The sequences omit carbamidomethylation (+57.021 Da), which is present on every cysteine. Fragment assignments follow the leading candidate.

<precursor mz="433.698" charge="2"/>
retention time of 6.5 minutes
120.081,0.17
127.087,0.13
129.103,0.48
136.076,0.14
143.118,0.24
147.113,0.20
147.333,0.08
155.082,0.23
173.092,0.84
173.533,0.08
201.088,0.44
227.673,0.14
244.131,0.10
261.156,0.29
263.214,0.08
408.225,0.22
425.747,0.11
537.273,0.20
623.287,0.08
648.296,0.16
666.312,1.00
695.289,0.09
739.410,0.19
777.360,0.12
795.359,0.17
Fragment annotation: 120.081: imm F, 129.103: y1-H2O, 147.113: y1, 173.092: a2, 201.088: b2, 244.131: y2-NH3, 261.156: y2, 408.225: y3, 537.273: y4, 648.296: y5-H2O, 666.312: y5, 795.359: y6
Assignment: AEEEFNK
How sure: high
Modified residues: none
Calculated mass: 865.3818 Da
Explained intensity: 71%
Bonds covered: 6 of 6
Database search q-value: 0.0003
Protein match: Bridging integrator 2 (BIN2, Q9UBW5)
Position in protein: 173-179
Species: Homo sapiens
Measured neutral mass: 865.381 Da

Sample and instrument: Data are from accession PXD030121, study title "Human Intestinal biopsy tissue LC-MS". Taxon: Homo sapiens. Biopsy ground in liquid nitrogen, TCA/acetone precipitation, urea solubilisation, reduction/alkylation, trypsin digestion; EASY-nLC 1200 nanoflow LC, Orbitrap Exploris 480, label-free. The sample: material: colon biopsy tissue; clinical group: severe ulcerative colitis; treatment: none (no infliximab history). Proteins were digested with trypsin. Fragment spectra were generated by HCD and measured on Orbitrap Exploris 480.